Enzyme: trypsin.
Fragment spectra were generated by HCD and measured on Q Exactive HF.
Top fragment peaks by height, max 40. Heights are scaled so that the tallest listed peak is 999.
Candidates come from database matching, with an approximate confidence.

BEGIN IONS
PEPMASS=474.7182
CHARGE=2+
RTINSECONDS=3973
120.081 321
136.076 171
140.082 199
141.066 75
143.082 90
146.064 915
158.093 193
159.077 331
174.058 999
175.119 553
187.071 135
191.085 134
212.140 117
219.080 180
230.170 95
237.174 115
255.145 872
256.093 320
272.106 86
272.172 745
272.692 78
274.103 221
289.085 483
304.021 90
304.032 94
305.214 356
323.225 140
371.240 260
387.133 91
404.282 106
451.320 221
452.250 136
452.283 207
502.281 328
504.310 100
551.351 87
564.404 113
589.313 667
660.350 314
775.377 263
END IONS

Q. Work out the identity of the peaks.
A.
141.07	int. AS-18
146.06	a1
158.09	y1-17
159.08	int. AS
174.06	b1
175.12	y1
187.07	int. DA
191.09	int. SM-28
219.08	int. SM
255.15	y2-17
256.09	int. DAS-18
272.17	y2
274.10	int. DAS
289.09	b2
371.24	y3
502.28	y4
589.31	y5
660.35	y6
775.38	y7

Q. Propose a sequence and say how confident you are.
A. [Acetyl]-MDASMVPR, probability 99%

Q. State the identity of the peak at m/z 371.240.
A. The ion at m/z 371.240 is y3, corresponding to the last 3 residues (VPR), charge 1+.

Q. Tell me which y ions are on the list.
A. y1, y2, y3, y4, y5, y6 and y7.

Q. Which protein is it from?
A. Aspartate dehydrogenase domain-containing protein (Aspdh, Q5I0J9), residues 1 to 8; number of other genes with the same peptide: 1.